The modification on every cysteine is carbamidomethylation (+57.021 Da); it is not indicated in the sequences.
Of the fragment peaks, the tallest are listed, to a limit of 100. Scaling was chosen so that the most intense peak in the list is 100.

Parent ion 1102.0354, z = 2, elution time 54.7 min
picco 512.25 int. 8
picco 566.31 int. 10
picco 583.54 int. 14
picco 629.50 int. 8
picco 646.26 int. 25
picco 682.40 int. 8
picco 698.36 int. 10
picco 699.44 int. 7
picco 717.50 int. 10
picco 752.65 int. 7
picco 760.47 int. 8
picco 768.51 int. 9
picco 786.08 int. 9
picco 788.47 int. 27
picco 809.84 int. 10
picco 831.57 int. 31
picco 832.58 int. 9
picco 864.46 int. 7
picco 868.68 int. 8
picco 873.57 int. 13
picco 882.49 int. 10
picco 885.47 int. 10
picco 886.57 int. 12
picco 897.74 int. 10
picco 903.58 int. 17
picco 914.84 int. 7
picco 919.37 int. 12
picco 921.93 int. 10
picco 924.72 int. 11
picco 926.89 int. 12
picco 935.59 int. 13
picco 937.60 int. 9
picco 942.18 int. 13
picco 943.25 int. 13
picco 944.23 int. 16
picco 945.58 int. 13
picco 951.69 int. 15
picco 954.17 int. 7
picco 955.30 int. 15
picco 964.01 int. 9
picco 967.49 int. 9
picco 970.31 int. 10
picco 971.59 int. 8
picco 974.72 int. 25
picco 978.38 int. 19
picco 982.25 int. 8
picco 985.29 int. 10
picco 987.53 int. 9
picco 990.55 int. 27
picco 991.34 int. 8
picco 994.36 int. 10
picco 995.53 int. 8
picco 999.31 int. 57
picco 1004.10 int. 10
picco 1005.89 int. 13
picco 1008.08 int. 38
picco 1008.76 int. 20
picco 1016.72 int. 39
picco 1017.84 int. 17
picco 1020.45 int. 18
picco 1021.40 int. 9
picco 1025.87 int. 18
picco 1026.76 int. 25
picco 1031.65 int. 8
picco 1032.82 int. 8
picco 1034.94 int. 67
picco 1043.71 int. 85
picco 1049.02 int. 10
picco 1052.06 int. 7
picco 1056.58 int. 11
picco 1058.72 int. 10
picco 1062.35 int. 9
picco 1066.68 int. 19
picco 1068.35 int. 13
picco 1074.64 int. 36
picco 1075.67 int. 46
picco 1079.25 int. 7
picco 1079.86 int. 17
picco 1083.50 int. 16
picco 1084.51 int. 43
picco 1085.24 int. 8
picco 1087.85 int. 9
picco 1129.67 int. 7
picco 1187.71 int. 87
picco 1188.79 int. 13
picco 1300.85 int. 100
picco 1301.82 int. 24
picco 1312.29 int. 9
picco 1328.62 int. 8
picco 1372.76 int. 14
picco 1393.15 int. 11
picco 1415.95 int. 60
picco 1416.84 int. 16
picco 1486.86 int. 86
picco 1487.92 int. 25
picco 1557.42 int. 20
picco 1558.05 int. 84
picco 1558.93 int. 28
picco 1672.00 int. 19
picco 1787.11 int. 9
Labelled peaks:
mz,ion
717.50,y8
760.47,b6
788.47,y9
831.57,b7
832.58,b7 isotope
886.57,y10-NH3
903.58,y10
945.58,b8
1008.08,b19++
1016.72,y11
1017.84,y11 isotope
1043.71,b20++
1056.58,b9-H2O
1074.64,b9
1129.67,y12
1187.71,b10
1188.79,b10 isotope
1300.85,b11
1301.82,b11 isotope
1372.76,y14
1415.95,b12
1416.84,b12 isotope
1486.86,b13
1487.92,b13 isotope
1558.05,b14
1558.93,b14 isotope
1672.00,b15
Peptide candidates:
- TMEERLANEILDAANNTGAAV	confident
Elemental formula: C90H151N27O35S
Cleavages seen: 12 of 20
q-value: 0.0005
Measured neutral mass: 2202.056 Da
Order not fixed by the main ion series: T1-L6, N16-A19

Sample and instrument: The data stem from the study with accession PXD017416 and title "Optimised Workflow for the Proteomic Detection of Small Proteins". Species sampled: Bacillus subtilis subsp. subtilis str. 168. Sample conditions: strain: 168 trp+; material: cells (intracellular proteins); extract: Lys-C digest; method: LTQ Orbitrap Elite, CID. Peptides were fragmented with CID. Fragment masses are of low resolution, good to about 0.5 m/z.